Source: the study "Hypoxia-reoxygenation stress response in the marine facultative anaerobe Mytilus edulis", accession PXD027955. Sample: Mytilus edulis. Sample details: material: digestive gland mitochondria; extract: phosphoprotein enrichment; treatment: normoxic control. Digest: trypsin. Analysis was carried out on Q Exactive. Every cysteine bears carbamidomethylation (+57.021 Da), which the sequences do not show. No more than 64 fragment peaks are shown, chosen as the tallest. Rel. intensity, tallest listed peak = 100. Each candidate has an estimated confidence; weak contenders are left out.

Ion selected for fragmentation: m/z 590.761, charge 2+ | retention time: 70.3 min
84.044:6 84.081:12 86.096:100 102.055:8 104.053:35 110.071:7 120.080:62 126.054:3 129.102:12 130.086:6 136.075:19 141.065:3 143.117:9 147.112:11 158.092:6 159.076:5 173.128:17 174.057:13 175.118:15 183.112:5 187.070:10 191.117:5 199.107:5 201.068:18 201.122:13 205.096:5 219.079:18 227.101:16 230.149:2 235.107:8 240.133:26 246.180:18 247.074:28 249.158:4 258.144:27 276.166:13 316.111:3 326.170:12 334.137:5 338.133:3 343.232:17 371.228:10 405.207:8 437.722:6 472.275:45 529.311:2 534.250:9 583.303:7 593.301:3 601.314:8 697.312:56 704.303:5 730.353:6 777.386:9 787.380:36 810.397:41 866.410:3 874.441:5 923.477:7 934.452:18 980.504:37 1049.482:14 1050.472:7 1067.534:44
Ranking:
1. MDFGEEPEVK [99%]
Formula: C51H77N11O19S | Calculated monoisotopic mass: 1179.5118 Da | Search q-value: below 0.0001 | Precursor neutral mass: 1179.507 Da | Order not shown by the fragments: P7-E8
Peaks accounted for:
ion	m/z
E-H2O immonium	84.04
K-NH3 immonium	84.08
E immonium	102.06
M immonium	104.05
F immonium	120.08
y1-H2O	129.10
y1-NH3	130.09
y1	147.11
a2	219.08
y2	246.18
b2	247.07
internal GEE	316.11
internal PEV	326.17
internal FGE	334.14
y4	472.28
y5-H2O	583.30
y5	601.31
y6	730.35
y7	787.38
y8	934.45
y9	1049.48
Further peaks fit a co-eluting peptide: ISGLIYEETR [z=2] - y1 175.12, b2 201.12, b3 258.14, y2 276.17, b4 371.23, y3 405.21, y4 534.25, y5 697.31, y6 810.40, y7 923.48, y8 980.50, y9 1067.53